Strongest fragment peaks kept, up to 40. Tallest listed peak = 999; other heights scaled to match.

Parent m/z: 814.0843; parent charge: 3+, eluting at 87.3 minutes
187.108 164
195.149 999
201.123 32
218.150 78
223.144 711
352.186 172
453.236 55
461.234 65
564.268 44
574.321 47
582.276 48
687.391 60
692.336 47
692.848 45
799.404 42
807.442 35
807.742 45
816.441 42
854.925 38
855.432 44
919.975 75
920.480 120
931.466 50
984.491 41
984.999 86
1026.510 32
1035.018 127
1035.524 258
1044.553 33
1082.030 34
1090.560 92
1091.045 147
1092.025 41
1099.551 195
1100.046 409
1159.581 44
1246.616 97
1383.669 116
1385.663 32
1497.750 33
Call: KLETELQTLHSDLDELLNEAK with an M+1 precursor
Probability: 20%
Could also be: KLETELQ[Deamidated]TLHSDLDELLNEAK (confidence 15%)
The 1 Da shift has two readings: isotope or deamidation.
What each peak is for the first candidate: 218.150 = y(2), 461.234 = y(4), 574.321 = y(5), 687.391 = y(6), 816.441 = y(7), 931.466 = y(8), 1044.553 = y(9), 1159.581 = y(10), 1246.616 = y(11), 1383.669 = y(12), 692.336 = y(12)²⁺, 799.404 = y(14)²⁺, 919.975 = y(16)²⁺, 984.491 = y(17)²⁺, 1035.018 = y(18)²⁺, 1099.551 = y(19)²⁺, 201.123 = y(2)-NH3, 854.925 = y(15)-NH3²⁺, 1026.510 = y(18)-NH3²⁺, 807.742 = precursor-H2O³⁺, 855.432 = y(15)-NH3²⁺ isotope, 920.480 = y(16)²⁺ isotope, 984.999 = y(17)²⁺ isotope, 1035.524 = y(18)²⁺ isotope, 1100.046 = y(19)²⁺ isotope

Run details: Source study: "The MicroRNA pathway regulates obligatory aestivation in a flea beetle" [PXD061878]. Species sampled: Psylliodes chrysocephalus. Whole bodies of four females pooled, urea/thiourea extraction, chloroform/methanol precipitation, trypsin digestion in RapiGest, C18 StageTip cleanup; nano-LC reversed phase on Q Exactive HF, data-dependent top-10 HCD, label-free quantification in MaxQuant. Recorded for this sample: material: whole body, adult females (pool of 4). Proteins were proteolysed with trypsin. Fragmentation was carried out by HCD.